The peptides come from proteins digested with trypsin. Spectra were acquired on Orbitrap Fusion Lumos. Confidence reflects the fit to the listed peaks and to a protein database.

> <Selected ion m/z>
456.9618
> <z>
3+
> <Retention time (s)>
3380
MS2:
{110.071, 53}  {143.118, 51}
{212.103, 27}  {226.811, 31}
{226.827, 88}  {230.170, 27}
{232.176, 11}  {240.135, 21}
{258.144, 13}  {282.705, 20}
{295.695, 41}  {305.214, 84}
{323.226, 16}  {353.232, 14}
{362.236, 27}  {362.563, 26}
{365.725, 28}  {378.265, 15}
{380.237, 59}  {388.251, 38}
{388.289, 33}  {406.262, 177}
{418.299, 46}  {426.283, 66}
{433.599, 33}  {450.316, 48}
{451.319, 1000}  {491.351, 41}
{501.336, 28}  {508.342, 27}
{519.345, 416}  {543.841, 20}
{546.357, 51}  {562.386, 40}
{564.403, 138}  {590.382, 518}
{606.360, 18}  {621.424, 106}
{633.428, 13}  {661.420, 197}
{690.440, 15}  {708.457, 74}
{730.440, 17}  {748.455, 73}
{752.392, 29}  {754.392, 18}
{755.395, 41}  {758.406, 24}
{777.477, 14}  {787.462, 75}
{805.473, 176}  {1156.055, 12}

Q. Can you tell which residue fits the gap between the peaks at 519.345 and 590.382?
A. The spacing of 71.037 matches alanine (A), whose residue mass is 71.037.

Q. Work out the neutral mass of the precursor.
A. 1367.864 Da = 3 × (m/z − 1.00728).

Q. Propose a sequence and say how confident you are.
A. (tmtpro)-TLAASGIK(tmtpro) (very high, 99%)

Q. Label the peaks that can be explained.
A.
240.135 SGI-H2O internal
258.144 SGI internal
282.705 y2++
305.214 intact tag
378.265 a1
406.262 b1
451.319 y1
491.351 a2
501.336 b2-H2O
519.345 b2
562.386 a3
564.403 y2
590.382 b3
621.424 y3
633.428 a4
661.420 b4
690.440 y4-H2O
708.457 y4
730.440 b5-H2O
748.455 b5
777.477 a6
787.462 b6-H2O
805.473 b6

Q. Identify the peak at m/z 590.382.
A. m/z: 590.382 | Ion: b3 | Description: the first 3 residues (TLA), charge 1+

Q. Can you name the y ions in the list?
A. y1, y2, y3 and y4.